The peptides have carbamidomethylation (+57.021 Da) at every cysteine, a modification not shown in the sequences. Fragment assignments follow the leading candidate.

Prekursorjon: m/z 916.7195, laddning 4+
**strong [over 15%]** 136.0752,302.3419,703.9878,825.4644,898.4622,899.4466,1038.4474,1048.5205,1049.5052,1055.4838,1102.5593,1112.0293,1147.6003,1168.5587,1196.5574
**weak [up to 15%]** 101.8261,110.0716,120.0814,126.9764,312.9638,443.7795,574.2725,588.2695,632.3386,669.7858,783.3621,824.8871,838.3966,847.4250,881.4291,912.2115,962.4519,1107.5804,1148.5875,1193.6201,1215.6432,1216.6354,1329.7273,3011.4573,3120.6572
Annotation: 825.4644 [y(8)]; 1102.5593 [y(10)]; 1215.6432 [y(11)]; 1038.4474 [b(9)]; 588.2695 [b(10)^2+]; 669.7858 [b(11)^2+]; 783.3621 [b(13)^2+]; 1055.4838 [b(18)^2+]; 703.9878 [b(18)^3+]; 1112.0293 [b(19)^2+]; 1168.5587 [b(20)^2+]; 824.8871 [b(14)-H2O^2+]; 881.4291 [b(15)-H2O^2+]; 912.2115 [p-H2O^4+]; 110.0716 [immonium H]; 136.0752 [immonium Y]
Candidate: DTHADRLNDHYLNTLQSDLLLINYSHNAAVVK (confidence 90%)
Modified residues: none
Molecular formula: C160H251N47O52
Monoisotopic mass: 3662.8441 Da
Cleavages seen: 10 of 31
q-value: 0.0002
Organism: Saccharomyces cerevisiae
Likely also present: IIEEHDTPLVQYIFSDSQTEINR/3 at m/z 916.46, with 838.3966 [b(7)]; 847.4250 [y(7)]; 962.4519 [y(8)]; 1048.5205 [b(9)]; 1147.6003 [b(10)]; 1196.5574 [y(10)]

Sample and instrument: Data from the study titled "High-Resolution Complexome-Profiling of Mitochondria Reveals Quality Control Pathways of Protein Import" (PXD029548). Sample organism: Saccharomyces cerevisiae. Conditions of this sample: material: isolated mitochondria; extract: digitonin-solubilised protein complexes, blue native gel slice; fraction: gel slice 113. The protease used was trypsin. Tandem mass spectra were obtained on Orbitrap Exploris 480.